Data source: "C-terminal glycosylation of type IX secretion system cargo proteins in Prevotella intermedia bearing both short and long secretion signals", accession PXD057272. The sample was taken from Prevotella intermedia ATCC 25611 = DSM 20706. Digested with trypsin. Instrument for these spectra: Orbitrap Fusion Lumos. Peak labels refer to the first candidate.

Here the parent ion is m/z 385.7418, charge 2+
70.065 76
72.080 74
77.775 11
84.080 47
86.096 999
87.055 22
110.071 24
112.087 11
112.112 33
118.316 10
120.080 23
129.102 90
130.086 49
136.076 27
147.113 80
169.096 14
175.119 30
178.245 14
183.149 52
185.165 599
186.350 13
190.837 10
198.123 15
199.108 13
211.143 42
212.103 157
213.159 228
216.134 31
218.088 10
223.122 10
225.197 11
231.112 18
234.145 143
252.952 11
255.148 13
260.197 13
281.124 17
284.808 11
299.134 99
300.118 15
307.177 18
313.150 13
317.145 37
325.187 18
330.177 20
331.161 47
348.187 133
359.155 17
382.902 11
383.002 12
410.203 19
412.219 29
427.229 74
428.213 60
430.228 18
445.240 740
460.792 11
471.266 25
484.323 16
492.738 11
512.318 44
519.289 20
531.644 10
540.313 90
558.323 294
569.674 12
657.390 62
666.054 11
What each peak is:
immonium L/I 86.096
y4 445.240
a2 185.165
y5 558.323
b2 213.159
int. PN 212.103
y2 234.145
y3 348.187
int. PNS 299.134
y5-H2O 540.313
y1-H2O 129.102
y1 147.113
immonium P 70.065
immonium V 72.080
y4-H2O 427.229
y6 657.390
y4-NH3 428.213
int. LP-CO 183.149
y1-NH3 130.086
immonium K-NH3 84.080
y3-NH3 331.161
int. LP 211.143
y2-H2O 216.134
int. LPNS 412.219
immonium N 87.055
y3-H2O 330.177
int. LPN 325.187
int. PNS-H2O 281.124
y4^2 223.122
Peptide call: IVLPNSK
Confidence: 99%
Could also be: none in contention
Mods: none
Calculated monoisotopic mass: 769.4698 Da
Precursor mass error: -1.0 ppm
Intensity explained: 87%
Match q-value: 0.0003
Protein match: DNA mismatch repair protein MutS (mutS, A0AAD1BGT8)
Location: 918-924
Species: Prevotella intermedia
Order not fixed by the main ion series: none